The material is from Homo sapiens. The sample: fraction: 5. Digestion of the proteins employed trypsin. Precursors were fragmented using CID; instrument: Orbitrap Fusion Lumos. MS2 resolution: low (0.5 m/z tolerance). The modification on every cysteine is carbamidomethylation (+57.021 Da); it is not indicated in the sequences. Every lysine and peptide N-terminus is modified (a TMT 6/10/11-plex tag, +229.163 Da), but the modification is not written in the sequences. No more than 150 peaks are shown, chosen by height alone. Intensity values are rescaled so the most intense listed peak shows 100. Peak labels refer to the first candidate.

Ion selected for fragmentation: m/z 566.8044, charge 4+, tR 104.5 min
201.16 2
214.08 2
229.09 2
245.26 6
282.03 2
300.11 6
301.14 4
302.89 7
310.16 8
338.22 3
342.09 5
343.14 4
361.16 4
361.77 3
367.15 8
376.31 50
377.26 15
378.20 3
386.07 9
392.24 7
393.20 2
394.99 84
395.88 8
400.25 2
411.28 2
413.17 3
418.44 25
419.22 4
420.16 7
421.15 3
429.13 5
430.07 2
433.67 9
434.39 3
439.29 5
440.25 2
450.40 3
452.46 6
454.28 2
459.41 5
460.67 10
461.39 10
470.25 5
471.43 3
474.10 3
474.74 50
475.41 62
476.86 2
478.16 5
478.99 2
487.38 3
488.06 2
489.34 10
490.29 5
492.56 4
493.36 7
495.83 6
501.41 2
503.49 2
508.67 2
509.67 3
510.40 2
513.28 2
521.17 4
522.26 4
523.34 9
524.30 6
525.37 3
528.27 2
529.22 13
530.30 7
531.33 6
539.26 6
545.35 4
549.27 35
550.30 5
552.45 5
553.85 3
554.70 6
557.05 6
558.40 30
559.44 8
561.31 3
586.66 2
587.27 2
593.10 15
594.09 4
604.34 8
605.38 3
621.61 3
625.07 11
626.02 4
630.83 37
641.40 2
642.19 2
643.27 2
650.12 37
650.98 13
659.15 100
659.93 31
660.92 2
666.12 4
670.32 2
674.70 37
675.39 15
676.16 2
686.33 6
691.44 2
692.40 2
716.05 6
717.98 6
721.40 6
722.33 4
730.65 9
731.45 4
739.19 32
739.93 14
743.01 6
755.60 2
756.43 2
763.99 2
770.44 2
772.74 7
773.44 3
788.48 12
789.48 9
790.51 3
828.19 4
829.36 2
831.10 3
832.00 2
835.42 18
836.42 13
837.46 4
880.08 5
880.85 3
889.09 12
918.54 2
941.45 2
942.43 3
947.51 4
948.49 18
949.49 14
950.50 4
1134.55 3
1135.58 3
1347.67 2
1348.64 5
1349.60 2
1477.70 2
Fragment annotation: 376.31 y1, 377.26 y1 M+1, 394.99 y5++, 418.44 b5++, 474.74 b6++, 489.34 y2, 522.26 b2, 604.34 y3, 605.38 y3 M+1, 625.07 b8++, 659.15 y9++, 674.70 b9++, 691.44 y4, 721.40 b4, 739.19 b10++, 770.44 y5-H2O, 788.48 y5, 835.42 b5, 948.49 b6, 949.49 b6 M+1, 1134.55 b7, 1347.67 b9
Match: EYAQNIWNVEPSDLK
Posterior probability: 99%
Molecular formula: C97[13C]8H160N22[15N]2O31; Mass error: -0.2 ppm; Intensity explained: 39%; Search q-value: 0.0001; Species: Homo sapiens; Neutral mass: 2263.188 Da; Residues the ladder does not order: E1-Y2, A3-Q4